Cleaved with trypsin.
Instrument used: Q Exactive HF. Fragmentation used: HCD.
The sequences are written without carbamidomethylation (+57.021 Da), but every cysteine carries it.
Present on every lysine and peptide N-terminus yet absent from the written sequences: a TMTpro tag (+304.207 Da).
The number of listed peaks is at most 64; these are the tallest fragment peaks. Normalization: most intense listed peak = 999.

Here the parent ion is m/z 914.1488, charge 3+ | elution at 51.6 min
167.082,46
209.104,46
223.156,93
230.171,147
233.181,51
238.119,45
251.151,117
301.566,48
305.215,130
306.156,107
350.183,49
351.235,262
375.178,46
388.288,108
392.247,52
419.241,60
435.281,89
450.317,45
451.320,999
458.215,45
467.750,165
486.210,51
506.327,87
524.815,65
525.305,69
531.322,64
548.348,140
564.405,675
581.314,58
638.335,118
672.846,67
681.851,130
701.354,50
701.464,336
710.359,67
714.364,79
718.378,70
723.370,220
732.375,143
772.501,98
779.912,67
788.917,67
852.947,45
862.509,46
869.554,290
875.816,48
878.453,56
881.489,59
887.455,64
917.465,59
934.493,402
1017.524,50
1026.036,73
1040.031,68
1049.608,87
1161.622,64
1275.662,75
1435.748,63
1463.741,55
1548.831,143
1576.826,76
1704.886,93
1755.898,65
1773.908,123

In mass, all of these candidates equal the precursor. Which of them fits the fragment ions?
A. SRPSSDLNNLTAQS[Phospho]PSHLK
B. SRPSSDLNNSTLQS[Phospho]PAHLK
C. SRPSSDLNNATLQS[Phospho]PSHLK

Result: B, SRPSSDLNNSTLQS[Phospho]PAHLK. b and y ions with a match: 12 for A, 22 for B and 12 for C.

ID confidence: firm
Fragment matches: y1 at 451.320, y2 at 564.405, b6 at 934.493, y3 at 701.464, y5 at 869.554, y3^2+ at 351.235, b11-H2O^2+ at 723.370, b6^2+ at 467.750, a12 at 1548.831, b11^2+ at 732.375, b2 at 548.348, tag ion at 305.215, b10^2+ at 681.851, b14-H3PO4 at 1773.908, b9^2+ at 638.335, HL internal at 251.151, PAH internal at 306.156, y4 at 772.501, HL-CO internal at 223.156, b13 at 1704.886, y5^2+ at 435.281, b12 at 1576.826, b9 at 1275.662, b17-H3PO4^2+ at 1040.031, b12-H2O^2+ at 779.912, b10-H2O^2+ at 672.846, b12^2+ at 788.917, b14-H3PO4^2+ at 887.455, b8 at 1161.622, b2-NH3 at 531.322, a11 at 1435.748, PAHL internal at 419.241, prec-H3PO4^3+ at 881.489, b6-NH3 at 917.465, b8^2+ at 581.314, b11 at 1463.741, b1 at 392.247, AH internal at 209.104, b13^2+ at 852.947